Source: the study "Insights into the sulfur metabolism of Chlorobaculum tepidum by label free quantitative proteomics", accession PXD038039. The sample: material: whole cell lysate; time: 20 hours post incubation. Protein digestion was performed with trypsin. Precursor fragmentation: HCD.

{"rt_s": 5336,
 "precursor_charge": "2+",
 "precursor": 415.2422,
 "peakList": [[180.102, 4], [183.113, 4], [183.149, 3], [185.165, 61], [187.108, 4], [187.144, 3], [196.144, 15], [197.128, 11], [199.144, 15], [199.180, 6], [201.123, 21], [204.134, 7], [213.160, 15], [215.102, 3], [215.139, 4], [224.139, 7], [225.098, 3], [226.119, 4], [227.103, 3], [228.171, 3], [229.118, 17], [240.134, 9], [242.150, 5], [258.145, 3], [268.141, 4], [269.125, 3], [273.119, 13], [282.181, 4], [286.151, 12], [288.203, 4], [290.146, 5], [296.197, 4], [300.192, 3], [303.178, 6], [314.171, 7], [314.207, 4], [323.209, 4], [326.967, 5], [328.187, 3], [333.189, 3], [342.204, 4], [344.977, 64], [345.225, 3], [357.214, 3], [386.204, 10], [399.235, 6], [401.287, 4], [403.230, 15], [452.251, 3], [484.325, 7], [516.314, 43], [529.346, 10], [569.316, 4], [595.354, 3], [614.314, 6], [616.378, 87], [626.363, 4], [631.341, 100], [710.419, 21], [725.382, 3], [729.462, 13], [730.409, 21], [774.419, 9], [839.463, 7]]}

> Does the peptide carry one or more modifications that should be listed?
No modification to report.

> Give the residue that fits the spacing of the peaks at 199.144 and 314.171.
Taking the difference yields 115.027, in agreement with aspartate (D), residue mass 115.027.

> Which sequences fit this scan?
VVDLLDR
Probability correct: 99%
Other contenders: none

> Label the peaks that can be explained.
290.146	y2
403.230	y3
516.314	y4
631.341	y5
730.409	y6
199.144	b2
314.171	b3
273.119	y2-NH3
386.204	y3-NH3
614.314	y5-NH3
328.187	int VDL
342.204	int DLL
Probably co-isolated: VLSIIQR/2 at m/z 414.77, with b2 213.160, b3 300.192, y2 303.178, y4 529.346, y5 616.378, y6 729.462